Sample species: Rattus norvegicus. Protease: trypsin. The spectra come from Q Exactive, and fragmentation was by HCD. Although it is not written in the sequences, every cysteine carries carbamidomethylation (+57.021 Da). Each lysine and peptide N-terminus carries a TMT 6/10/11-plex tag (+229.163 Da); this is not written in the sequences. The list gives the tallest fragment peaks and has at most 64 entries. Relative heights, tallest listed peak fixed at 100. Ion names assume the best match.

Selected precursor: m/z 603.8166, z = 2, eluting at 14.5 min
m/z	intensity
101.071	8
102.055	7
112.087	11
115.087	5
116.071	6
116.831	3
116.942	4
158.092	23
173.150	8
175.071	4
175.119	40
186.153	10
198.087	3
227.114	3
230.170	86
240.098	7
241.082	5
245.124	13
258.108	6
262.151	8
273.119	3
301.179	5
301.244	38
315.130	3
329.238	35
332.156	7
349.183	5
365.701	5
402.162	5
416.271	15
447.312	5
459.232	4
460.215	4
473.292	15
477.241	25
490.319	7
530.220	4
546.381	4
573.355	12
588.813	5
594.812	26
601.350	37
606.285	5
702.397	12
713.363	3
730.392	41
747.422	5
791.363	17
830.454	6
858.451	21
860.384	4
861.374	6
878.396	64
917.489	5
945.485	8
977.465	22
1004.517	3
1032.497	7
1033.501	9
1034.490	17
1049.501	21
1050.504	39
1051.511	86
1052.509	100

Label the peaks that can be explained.
y1 +R = 175.119; y2 +S = 262.151; y3 +S = 349.183; y4 +Q = 477.241; y5 +E = 606.285; y7 +GQ = 791.363; y8 +S = 878.396; b1 +V = 329.238; b2 +S = 416.271; b3 +G = 473.292; b4 +Q = 601.350; b5 +E = 730.392; b6 +Q = 858.451; b7 +S = 945.485; y1-NH3 = 158.092; y2-NH3 = 245.124; y3-NH3 = 332.156; y4-H2O = 459.232; y4-NH3 = 460.215; y8-H2O = 860.384; y8-NH3 = 861.374; b5-NH3 = 713.363; a1 = 301.244; a4 = 573.355; a5 = 702.397; a6 = 830.454; a7 = 917.489; precursor-H2O^2 = 594.812; internal-SS = 175.071; internal-QE-H2O = 240.098; internal-QE = 258.108; internal-SGQ = 273.119; internal-GQE = 315.130; internal-SGQE = 402.162; Q immonium = 101.071; E immonium = 102.055; R-NH3 immonium = 112.087; tag ion = 230.170

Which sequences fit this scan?
VSGQEQSSR
Confidence in the match: 0.99

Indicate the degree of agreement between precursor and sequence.
The theoretical value, m/z 603.8174, yields a relative error of -1.4 ppm.

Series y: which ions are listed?
y1, y2, y3, y4, y5, y7 and y8.